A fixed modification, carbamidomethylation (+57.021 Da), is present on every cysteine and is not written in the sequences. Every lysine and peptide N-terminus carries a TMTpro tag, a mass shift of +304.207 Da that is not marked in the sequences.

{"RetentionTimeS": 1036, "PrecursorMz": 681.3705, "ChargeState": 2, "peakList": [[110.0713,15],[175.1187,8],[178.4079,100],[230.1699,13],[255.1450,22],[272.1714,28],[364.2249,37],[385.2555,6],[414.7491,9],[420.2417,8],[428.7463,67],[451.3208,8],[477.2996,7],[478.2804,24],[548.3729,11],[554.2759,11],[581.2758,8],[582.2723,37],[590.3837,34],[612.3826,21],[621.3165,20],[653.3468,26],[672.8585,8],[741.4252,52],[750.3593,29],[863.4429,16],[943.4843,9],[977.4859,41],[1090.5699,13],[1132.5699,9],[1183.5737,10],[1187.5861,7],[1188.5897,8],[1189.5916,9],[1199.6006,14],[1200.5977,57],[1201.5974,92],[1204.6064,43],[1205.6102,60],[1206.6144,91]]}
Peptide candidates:
  NSDEINIPR	99%
Elemental formula: C51[13C]7H97N15[15N]2O20; Calculated monoisotopic mass: 1360.7271 Da; Precursor error: -0.5 ppm; Cleavages seen: 7 of 8; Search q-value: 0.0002; Source protein: Fanconi anemia group D2 protein (FANCD2, Q9BXW9); Location: 166-174; Taxon: Homo sapiens; Residues the ladder does not order: S2-D3
Labelled peaks: y6 741.4252, b6 977.4859, b4 750.3593, y2 272.1714, y2-NH3 255.1450, y5 612.3826, b3 621.3165, b5 863.4429, b7 1090.5699, y8 943.4843, y1 175.1187, p-NH3^2 672.8585, y3 385.2555

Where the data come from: Source organism: Homo sapiens. Sample details: strain: HCT116; material: cell lysate; extract: soluble fraction after 48-58 °C heat gradient; multiplexed treatments: water control, O-acetyl-ADP-ribose, ADP-ribose, nicotinamide, NAD, AMP (1 mM each). Proteolysis was carried out with trypsin. These are HCD spectra acquired on Orbitrap Fusion Lumos.